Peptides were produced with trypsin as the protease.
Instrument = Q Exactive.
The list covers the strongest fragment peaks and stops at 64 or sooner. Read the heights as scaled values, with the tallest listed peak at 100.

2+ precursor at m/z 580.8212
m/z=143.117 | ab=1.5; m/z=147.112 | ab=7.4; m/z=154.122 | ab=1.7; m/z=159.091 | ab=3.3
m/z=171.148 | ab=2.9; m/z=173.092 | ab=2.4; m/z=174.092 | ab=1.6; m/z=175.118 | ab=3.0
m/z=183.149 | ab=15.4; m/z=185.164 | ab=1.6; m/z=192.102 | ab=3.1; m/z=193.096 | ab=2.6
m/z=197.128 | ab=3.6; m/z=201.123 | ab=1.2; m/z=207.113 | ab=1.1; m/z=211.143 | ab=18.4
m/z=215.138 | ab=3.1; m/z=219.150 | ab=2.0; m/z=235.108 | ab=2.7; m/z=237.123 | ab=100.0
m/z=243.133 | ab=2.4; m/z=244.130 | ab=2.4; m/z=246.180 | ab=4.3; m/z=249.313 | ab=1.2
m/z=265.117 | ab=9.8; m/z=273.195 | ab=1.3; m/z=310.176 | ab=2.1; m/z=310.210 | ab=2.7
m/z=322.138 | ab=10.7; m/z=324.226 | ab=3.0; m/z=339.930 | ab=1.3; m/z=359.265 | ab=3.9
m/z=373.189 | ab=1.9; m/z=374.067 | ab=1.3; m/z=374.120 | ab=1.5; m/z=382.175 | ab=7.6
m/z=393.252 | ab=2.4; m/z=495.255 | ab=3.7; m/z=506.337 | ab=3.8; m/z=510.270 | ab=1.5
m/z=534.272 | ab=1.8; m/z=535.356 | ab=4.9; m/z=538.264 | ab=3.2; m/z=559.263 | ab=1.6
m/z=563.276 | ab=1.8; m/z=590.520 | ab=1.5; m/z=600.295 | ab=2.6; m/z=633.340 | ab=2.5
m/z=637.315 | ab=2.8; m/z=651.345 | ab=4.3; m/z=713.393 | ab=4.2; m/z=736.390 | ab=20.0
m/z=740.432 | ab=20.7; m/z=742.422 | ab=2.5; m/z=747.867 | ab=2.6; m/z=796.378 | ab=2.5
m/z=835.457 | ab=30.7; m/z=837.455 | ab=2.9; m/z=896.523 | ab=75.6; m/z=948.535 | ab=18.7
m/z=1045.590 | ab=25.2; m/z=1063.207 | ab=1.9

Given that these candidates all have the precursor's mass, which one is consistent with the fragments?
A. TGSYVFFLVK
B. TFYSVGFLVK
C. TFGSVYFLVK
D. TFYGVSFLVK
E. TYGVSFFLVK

Best fit: E
b and y ion matches: 4 for A, 4 for B, 4 for C, 4 for D and 8 for E.

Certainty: 99%
Peaks accounted for: y1 = 147.112; y2 = 246.180; y3 = 359.265; y4 = 506.337; y6 = 740.432; y8 = 896.523; b2 = 265.117; b3 = 322.138; a2 = 237.123; internal SF-CO = 207.113; internal SF = 235.108; internal GVS = 244.130; internal SFF = 382.175; internal SFFL = 495.255